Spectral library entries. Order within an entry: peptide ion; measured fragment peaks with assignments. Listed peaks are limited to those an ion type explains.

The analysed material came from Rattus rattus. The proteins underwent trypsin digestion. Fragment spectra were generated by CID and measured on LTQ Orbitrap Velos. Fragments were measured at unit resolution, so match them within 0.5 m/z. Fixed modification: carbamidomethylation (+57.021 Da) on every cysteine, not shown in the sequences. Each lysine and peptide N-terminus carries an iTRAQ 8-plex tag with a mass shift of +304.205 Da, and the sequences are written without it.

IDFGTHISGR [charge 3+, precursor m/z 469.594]
[175.1,6.4%] = y1+
[232.2,3.5%] = y2+
[285.2,12.9%] = y5++
[319.2,37.4%] = y3+
[364.3,11.1%] = y7++
[369.4,11.4%] = b4++
[410.8,17.3%] = b5-H2O++
[415.3,9.0%] = y4-NH3+
[418.3,17.6%] = b1+
[419.6,16.6%] = b5++
[428.8,21.8%] = y8-H2O++
[432.3,54.2%] = y4+
[433.4,15.1%] = y4+ isotope
[437.8,100.0%] = y8++
[488.4,9.5%] = b6++
[533.3,97.9%] = b2+
[534.3,10.0%] = b2+ isotope
[569.2,23.1%] = y5+
[680.4,6.1%] = b3+
[727.4,7.6%] = y7+
[838.4,8.9%] = b5+
Probability correct: 99%

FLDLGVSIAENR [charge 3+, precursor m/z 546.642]
[272.2,2.3%] = y2-NH3+
[289.3,6.7%] = y2+
[345.3,6.3%] = y6++
[394.8,3.6%] = y7++
[401.3,3.1%] = y3-NH3+
[418.3,41.6%] = y3+
[419.3,6.3%] = y3+ isotope
[425.9,16.6%] = b5++
[452.4,4.0%] = b1+
[472.3,6.9%] = y4-NH3+
[473.3,2.2%] = y4-NH3+ isotope
[475.5,37.8%] = b6++
[489.3,100.0%] = y4+
[490.3,20.9%] = y4+ isotope
[510.0,32.9%] = b7-H2O++
[518.9,27.8%] = b7++
[566.5,74.7%] = b8-H2O++
[575.5,11.8%] = b8++
[602.4,23.7%] = y5+
[603.4,5.8%] = y5+ isotope
[611.1,43.1%] = b9++
[671.4,4.1%] = y6-H2O+
[672.4,5.1%] = y6-NH3+
[673.4,1.4%] = y6-NH3+ isotope
[675.5,2.5%] = b10++
[680.5,13.1%] = b3+
[681.5,2.3%] = b3+ isotope
[689.4,42.7%] = y6+
[690.4,12.3%] = y6+ isotope
[788.5,3.1%] = y7+
[793.6,7.3%] = b4+
[845.6,5.2%] = y8+
[846.6,1.6%] = y8+ isotope
[850.6,32.9%] = b5+
[851.6,9.9%] = b5+ isotope
[949.6,13.5%] = b6+
[950.6,3.9%] = b6+ isotope
[1018.7,20.7%] = b7-H2O+
[1019.7,7.8%] = b7-H2O+ isotope
[1036.6,5.2%] = b7+
[1037.8,2.1%] = b7+ isotope
Probability correct: 99%

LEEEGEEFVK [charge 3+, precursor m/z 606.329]
[275.7,2.8%] = y2++
[349.5,3.6%] = y3++
[418.4,9.0%] = b1+
[451.4,100.0%] = y1+
[452.3,13.6%] = y1+ isotope
[496.3,5.9%] = b6++
[547.3,6.9%] = b2+
[548.3,1.4%] = b2+ isotope
[550.4,50.4%] = y2+
[551.4,12.0%] = y2+ isotope
[560.9,19.8%] = b7++
[634.5,39.6%] = b8++
[676.4,5.0%] = b3+
[677.5,1.0%] = b3+ isotope
[684.1,27.0%] = b9++
[697.5,16.6%] = y3+
[698.5,4.6%] = y3+ isotope
[805.5,7.9%] = b4+
[806.5,2.4%] = b4+ isotope
[826.5,4.1%] = y4+
[827.6,1.4%] = y4+ isotope
[862.5,3.6%] = b5+
[863.6,1.5%] = b5+ isotope
[991.5,8.6%] = b6+
[992.5,3.2%] = b6+ isotope
[1120.6,33.5%] = b7+
[1121.5,13.3%] = b7+ isotope
[1267.5,11.1%] = b8+
[1268.6,7.2%] = b8+ isotope
Probability correct: 99%

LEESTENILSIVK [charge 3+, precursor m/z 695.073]
[418.4,3.4%] = b1+
[432.5,2.2%] = y5++
[451.4,35.3%] = y1+
[452.4,3.3%] = y1+ isotope
[546.1,2.1%] = y7++
[547.3,3.6%] = b2+
[550.4,100.0%] = y2+
[551.4,13.9%] = y2+ isotope
[663.6,12.9%] = y3+
[664.6,3.3%] = y3+ isotope
[667.6,21.2%] = b9++
[702.1,43.7%] = b10-H2O++
[711.1,11.0%] = b10++
[732.6,2.4%] = y4-H2O+
[750.6,25.6%] = y4+
[751.6,5.5%] = y4+ isotope
[758.7,66.0%] = b11-H2O++
[767.6,4.8%] = b11++
[817.2,19.2%] = b12++
[863.7,9.7%] = y5+
[993.6,3.5%] = b6+
[994.7,1.3%] = b6+ isotope
[1107.6,12.7%] = b7+
[1108.6,4.2%] = b7+ isotope
[1220.7,6.4%] = b8+
[1221.8,4.2%] = b8+ isotope
[1402.7,9.2%] = b10-H2O+
[1403.7,5.3%] = b10-H2O+ isotope
Probability correct: 99%